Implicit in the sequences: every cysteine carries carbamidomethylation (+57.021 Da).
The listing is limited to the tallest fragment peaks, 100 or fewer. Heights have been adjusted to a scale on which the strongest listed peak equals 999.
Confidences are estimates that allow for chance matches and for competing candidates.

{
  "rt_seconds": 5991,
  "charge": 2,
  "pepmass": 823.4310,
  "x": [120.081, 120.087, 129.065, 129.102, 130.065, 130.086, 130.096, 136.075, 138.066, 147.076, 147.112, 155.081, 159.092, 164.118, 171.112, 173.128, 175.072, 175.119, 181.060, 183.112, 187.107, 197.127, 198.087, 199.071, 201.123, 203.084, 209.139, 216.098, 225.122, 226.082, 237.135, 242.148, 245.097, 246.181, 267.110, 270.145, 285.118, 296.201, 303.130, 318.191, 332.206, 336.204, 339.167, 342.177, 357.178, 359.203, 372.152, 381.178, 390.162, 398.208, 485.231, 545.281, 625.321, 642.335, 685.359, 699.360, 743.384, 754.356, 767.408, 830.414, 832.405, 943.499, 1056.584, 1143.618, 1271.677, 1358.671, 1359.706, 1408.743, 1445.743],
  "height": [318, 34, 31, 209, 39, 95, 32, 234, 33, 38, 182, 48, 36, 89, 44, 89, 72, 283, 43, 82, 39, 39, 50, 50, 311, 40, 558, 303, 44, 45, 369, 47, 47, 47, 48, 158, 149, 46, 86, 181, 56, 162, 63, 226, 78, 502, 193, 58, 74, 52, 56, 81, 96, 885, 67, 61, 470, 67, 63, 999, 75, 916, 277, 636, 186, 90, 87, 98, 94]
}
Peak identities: 175.119 = y1 | 359.203 = y3 | 545.281 = y4 | 642.335 = y5 | 743.384 = y6 | 830.414 = y7 | 943.499 = y8 | 1056.584 = y9 | 1143.618 = y10 | 1271.677 = y11 | 1445.743 = y13 | 201.123 = b2 | 342.177 = y3-NH3 | 183.112 = b2-H2O | 270.145 = b3-H2O | 357.178 = b4-H2O | 485.231 = b5-H2O | 173.128 = a2 | 147.076 = internal SS-CO | 175.072 = internal SS | 198.087 = internal SQ-H2O | 216.098 = internal SQ | 285.118 = internal SSQ-H2O | 303.130 = internal SSQ | 390.162 = internal SSSQ | 159.092 = immonium W
Best match: LSSSQSLLSTPWPSR 99%
Theoretical neutral mass: 1644.8471 Da; Mass error: +0.2 ppm; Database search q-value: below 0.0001; From protein: SUF system FeS cluster assembly SufBD core domain-containing protein (LOC100791104, I1LH06); Residues: 69-83

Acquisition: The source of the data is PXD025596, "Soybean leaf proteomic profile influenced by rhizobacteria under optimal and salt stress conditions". The sample originates from Glycine max. Sample conditions: material: leaf; setting: growth chamber, vermiculite; time: 28 days after planting. Enzyme: trypsin. What were the spectra measured on? Q Exactive HF.